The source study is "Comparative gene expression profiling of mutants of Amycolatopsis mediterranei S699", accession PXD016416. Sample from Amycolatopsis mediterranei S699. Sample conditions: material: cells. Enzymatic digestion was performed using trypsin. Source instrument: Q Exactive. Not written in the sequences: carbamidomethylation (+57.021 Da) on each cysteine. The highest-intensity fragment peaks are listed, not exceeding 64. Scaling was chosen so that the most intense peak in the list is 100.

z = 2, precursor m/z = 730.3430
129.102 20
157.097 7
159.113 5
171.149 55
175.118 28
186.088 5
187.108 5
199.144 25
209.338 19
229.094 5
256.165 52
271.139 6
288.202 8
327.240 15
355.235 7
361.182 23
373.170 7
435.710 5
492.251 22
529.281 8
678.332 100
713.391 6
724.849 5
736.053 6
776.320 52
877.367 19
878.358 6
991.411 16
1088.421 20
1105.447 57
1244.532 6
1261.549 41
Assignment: VVGVNNTGNEDGER (very strong)
Modified residues: none
Chemical formula: C57H94N20O25
Bond coverage: 8 of 13
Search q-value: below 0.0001
Organism: Amycolatopsis mediterranei
Order not shown by the fragments: G8-D11, G12-E13
Peak labels: 129.102 (int(VG-CO)), 157.097 (int(VG)), 171.149 (a(2)), 175.118 (y(1)), 199.144 (b(2)), 229.094 (int(NN)), 256.165 (b(3)), 271.139 (int(GVN)), 327.240 (a(4)), 355.235 (b(4)), 361.182 (y(3)), 776.320 (y(7)), 877.367 (y(8)), 991.411 (y(9)), 1088.421 (y(10)-NH3), 1105.447 (y(10)), 1244.532 (y(12)-NH3), 1261.549 (y(12))